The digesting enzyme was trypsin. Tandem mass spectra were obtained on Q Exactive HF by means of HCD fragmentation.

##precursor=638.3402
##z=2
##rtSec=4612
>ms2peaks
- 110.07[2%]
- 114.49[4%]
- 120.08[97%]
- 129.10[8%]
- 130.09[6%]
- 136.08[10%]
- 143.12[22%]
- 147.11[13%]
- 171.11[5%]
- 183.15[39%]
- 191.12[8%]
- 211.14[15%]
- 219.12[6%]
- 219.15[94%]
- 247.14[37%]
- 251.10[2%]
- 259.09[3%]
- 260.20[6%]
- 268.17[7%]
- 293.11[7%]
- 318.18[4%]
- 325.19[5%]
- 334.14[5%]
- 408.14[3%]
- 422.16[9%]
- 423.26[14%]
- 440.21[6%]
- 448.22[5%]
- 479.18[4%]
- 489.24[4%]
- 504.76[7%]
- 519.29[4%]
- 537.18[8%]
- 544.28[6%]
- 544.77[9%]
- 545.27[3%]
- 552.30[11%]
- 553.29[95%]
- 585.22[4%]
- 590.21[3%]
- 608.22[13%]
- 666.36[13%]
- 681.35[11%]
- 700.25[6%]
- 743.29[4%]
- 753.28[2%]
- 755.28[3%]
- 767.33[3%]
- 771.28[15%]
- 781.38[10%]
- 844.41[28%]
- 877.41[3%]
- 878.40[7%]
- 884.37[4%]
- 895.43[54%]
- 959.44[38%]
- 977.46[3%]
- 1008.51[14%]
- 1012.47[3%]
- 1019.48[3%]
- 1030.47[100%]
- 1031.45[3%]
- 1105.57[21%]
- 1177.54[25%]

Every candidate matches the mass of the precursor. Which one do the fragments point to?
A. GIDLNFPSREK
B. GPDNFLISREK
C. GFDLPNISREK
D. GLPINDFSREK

Option D.

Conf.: 99%
Peak assignments:
120.08	F immonium
553.29	y9²⁺
895.43	y7
183.15	int. LP-CO
143.12	a2
1105.57	y9
211.14	int. LP
1008.51	y8
147.11	y1
666.36	y5
781.38	y6
544.77	y9-NH3²⁺
129.10	y1-H2O
878.40	y7-NH3
268.17	b3
504.76	y8²⁺
440.21	int. PIND
130.09	y1-NH3
544.28	y9-H2O²⁺
448.22	y7²⁺
325.19	int. PIN
171.11	b2
519.29	y4
877.41	y7-H2O